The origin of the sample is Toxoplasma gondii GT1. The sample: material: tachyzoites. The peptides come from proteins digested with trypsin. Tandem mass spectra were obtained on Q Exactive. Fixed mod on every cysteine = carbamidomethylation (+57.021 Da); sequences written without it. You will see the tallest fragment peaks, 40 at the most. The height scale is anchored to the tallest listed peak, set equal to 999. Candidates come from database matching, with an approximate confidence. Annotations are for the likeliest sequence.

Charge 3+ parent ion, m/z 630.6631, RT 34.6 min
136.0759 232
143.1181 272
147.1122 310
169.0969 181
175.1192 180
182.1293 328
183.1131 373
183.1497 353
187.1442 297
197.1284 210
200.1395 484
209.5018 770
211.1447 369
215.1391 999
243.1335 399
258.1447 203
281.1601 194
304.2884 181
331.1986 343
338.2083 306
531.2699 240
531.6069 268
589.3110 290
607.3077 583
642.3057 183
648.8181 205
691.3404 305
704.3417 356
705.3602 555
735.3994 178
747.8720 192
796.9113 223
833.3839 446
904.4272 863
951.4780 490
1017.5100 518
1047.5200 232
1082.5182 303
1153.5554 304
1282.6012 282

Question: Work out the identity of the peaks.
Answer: imm. Y = 136.08; y1+ = 147.11; a2+ = 200.14; b3-H2O+ = 281.16; y14+++ = 531.27; y14+++ iso1 = 531.61; y5+ = 607.31; y12++ = 691.34; y6+ = 735.40; y13++ = 747.87; y8+ = 951.48; y9+ = 1082.52; y10+ = 1153.56; y11+ = 1282.60

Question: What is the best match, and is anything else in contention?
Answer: QVAPLVEAMSEKPEYAK
Assignment confidence: confident